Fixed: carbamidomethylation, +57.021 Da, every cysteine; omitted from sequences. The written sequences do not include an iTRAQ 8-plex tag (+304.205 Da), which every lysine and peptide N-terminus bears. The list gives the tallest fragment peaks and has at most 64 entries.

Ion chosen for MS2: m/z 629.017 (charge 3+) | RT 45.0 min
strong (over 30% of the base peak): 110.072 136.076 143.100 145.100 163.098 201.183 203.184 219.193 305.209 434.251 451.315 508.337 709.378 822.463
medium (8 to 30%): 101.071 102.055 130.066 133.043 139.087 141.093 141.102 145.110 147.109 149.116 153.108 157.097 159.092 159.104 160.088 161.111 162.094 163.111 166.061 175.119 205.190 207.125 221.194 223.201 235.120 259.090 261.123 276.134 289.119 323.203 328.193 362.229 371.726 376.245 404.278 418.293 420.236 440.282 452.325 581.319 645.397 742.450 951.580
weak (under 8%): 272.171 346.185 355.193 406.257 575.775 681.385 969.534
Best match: EFQLFSSPHGK, confident
Modifications: only the fixed ones; Calculated mass: 1884.0355 Da; Share of listed intensity explained: 36%; Bond coverage: 9 of 10; Source protein: Serotransferrin (TF, P02787); Organism: Homo sapiens; Measured neutral mass: 1884.029 Da; Stretches of unproven order: none
Ion assignments:
101.07	immonium Q
102.06	immonium E
110.07	immonium H
305.21	cleaved tag
323.20	y3^2
371.73	y4^2
406.26	a1
434.25	b1
451.32	y1
508.34	y2
581.32	b2
645.40	y3
681.39	a3
709.38	b3
742.45	y4
822.46	b4
969.53	b5

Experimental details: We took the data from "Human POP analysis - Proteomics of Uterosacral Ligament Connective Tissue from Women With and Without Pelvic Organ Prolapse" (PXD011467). The material is from Homo sapiens. Experimental condition: material: uterosacral ligament connective tissue. Peptides were produced with trypsin as the protease. The measurements were made on Q Exactive.